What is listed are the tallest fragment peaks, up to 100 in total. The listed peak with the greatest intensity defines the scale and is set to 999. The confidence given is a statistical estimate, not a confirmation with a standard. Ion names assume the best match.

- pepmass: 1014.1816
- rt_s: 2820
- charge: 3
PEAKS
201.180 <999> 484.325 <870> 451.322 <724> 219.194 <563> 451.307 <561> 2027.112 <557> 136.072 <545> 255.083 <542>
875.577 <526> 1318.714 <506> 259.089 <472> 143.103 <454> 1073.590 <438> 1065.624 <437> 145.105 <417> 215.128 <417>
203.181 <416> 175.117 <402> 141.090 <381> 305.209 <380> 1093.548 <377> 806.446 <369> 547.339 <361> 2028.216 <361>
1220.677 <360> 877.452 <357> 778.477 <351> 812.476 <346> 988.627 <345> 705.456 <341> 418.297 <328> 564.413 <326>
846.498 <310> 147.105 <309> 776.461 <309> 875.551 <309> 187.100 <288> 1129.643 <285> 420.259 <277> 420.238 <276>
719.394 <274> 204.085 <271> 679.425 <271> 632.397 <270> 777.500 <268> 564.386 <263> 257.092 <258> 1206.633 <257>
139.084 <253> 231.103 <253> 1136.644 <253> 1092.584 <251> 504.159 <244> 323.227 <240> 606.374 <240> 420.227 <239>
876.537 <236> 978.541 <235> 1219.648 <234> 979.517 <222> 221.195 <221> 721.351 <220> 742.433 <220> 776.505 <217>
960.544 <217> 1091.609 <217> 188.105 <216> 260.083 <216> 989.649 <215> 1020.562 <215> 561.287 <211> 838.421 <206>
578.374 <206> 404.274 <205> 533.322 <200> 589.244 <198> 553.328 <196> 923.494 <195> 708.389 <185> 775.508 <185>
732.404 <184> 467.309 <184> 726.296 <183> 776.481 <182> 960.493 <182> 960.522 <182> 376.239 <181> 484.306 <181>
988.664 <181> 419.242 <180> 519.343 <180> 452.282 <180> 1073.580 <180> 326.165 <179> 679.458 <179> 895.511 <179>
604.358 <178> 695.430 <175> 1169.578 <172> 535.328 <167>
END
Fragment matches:
175.117 → y1 +R
484.325 → y4 +PVL
812.476 → y7 +VND
418.297 → b1 +(itraq8)-L
547.339 → b2 +E
604.358 → b3 +G
719.394 → b4 +D
877.452 → b6 +SA
1091.609 → b8 +TI
1219.648 → b9 +Q
1318.714 → b10 +V
1136.644 → y11-CH4SO
960.493 → b7-H2O
1073.580 → b8-H2O
519.343 → a2
Likeliest peptide: (itraq8)-LEGDSATIQVYEETAGLM(ox)VNDPVLR
Assignment confidence: probable, 90%
Mods: an iTRAQ 8-plex tag on the N-terminus and oxidation on M18
Elemental formula: C124[13C]7H214N33[15N]O46S
Calculated monoisotopic mass: 3039.5377 Da
Mass error: -4.9 ppm
Bonds covered: 11 of 24
Source protein: V-type proton ATPase catalytic subunit A (Ahy_A04g021649, A0A445DLJ6)
Taxon: Arachis hypogaea
Neutral mass: 3039.523 Da
Stretches of unproven order: S5-A6, T7-I8, Y11-M18, V19-D21, P22-L24

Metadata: Sample from Arachis hypogaea. Sample conditions: run type: fraction series; material: shell; extract: high-pH reversed-phase peptide fraction; itraq channels: mixed treatment conditions. The proteins underwent trypsin digestion. Acquired on TripleTOF 5600.